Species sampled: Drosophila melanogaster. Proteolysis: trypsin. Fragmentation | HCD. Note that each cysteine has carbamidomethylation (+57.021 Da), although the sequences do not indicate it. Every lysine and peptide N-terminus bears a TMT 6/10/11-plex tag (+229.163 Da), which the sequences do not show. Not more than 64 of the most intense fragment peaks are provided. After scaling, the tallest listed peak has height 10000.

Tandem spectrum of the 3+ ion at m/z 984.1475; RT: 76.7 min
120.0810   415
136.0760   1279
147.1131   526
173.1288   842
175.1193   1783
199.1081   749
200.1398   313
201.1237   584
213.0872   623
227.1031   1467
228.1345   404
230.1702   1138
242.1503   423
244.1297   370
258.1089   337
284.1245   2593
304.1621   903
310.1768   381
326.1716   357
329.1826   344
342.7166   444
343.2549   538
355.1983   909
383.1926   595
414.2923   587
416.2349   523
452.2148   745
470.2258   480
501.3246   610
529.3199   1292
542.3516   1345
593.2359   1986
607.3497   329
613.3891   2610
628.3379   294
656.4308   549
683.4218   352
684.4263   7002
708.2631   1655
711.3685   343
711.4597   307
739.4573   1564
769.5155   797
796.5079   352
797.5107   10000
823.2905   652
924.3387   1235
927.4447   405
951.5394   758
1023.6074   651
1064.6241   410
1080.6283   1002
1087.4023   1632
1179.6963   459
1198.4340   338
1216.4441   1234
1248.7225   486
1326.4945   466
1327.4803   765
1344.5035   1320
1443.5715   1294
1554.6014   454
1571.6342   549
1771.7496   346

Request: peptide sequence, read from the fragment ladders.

Taking the precursor at m/z 984.1475 with its charge of 3+, we get a neutral mass of 2949.421 Da.

The y ladder begins at 19.018 (water plus a proton) and is read from the C-terminus:
y1 175.1193: +156.1015 = R
y2 304.1621: +129.0428 = E
y4 593.2359: +289.0738 = maybe C(+57.02) + E; order not shown
y5 708.2631: +115.0272 = D
y6 823.2905: +115.0274 = D
y7 924.3387: +101.0482 = T
y8 1087.4023: +163.0636 = Y
y9 1216.4441: +129.0418 = E
y10 1344.5035: +128.0594 = Q
y11 1443.5715: +99.0680 = V
y12 1571.6342: +128.0627 = Q
y14 1771.7496: +200.1154 = maybe L/I + S, or T + V; order not shown
Subtracting the last y ion from MH+: 1178.68 = an open gap

From the N-terminus, the b series, with one proton (1.007) as its origin:
b1 343.2549: +342.2476 = L/I with the terminal +229.16
b2 414.2923: +71.0374 = A
b3 542.3516: +128.0593 = Q
b4 613.3891: +71.0375 = A
b5 684.4263: +71.0372 = A
b6 797.5107: +113.0844 = L/I
b8 1023.6074: +226.0967 = maybe E + P; order not shown
b9 1080.6283: +57.0209 = G
b10 1179.6963: +99.0680 = V

Together the steps give LAQAAL[226.0967 Da]GV[200.1154 Da]QVQEYTDD[289.0738 Da]ER, with each open stretch written as its mass. Each L may be isoleucine.

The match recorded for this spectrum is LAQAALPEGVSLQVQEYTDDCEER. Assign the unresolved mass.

Gap 226.0967 -> PE (226.095)
Gap 200.1154 -> SL (200.116)
Gap 289.0738 -> C(+57.02)E (289.073)
Peptide mass: 2949.423 Da (calculated).

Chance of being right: 99%
What each peak is:
immonium Y 136.0760
internal-SL-CO 173.1288
y1 175.1193
internal-PE-CO 199.1081
internal-QV-CO 200.1398
internal-SL 201.1237
internal-PE 227.1031
internal-QV 228.1345
cleaved tag 230.1702
internal-LQ 242.1503
internal-GVS 244.1297
internal-QE 258.1089
internal-PEG 284.1245
y2 304.1621
internal-SLQ 329.1826
b1 343.2549
internal-PEGV 383.1926
b2 414.2923
internal-PEGVS 470.2258
b3 542.3516
y4 593.2359
b4 613.3891
a5 656.4308
b5 684.4263
y5 708.2631
a6 769.5155
b6 797.5107
y6 823.2905
y7 924.3387
b8 1023.6074
b9 1080.6283
y8 1087.4023
b10 1179.6963
y9-H2O 1198.4340
y9 1216.4441
b11-H2O 1248.7225
y10-H2O 1326.4945
y10-NH3 1327.4803
y10 1344.5035
y11 1443.5715
y12-NH3 1554.6014
y12 1571.6342
y14 1771.7496